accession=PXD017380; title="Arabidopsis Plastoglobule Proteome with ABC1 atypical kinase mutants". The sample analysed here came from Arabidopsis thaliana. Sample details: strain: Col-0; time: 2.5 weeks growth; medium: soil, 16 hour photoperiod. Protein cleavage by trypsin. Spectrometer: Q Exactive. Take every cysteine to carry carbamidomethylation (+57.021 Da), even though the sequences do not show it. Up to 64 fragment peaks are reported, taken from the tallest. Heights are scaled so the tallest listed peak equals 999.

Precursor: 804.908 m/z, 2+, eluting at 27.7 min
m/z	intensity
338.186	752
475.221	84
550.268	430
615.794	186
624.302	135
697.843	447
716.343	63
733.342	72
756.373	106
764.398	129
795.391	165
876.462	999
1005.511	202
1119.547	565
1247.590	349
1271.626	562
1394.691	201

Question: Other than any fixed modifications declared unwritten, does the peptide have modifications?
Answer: No.

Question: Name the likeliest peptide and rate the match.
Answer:
#1 TLFQNEPTKPDYR (confidence 99%)

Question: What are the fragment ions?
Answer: y2 = 338.186, y4 = 550.268, y10-NH3^2 = 615.794, y10^2 = 624.302, y11^2 = 697.843, b6 = 733.342, y7 = 876.462, y8 = 1005.511, y9 = 1119.547, y10 = 1247.590, b11 = 1271.626, y11 = 1394.691

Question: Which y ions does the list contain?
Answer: y2, y4, y7, y8, y9, y10 and y11.

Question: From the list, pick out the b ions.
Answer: b6 and b11.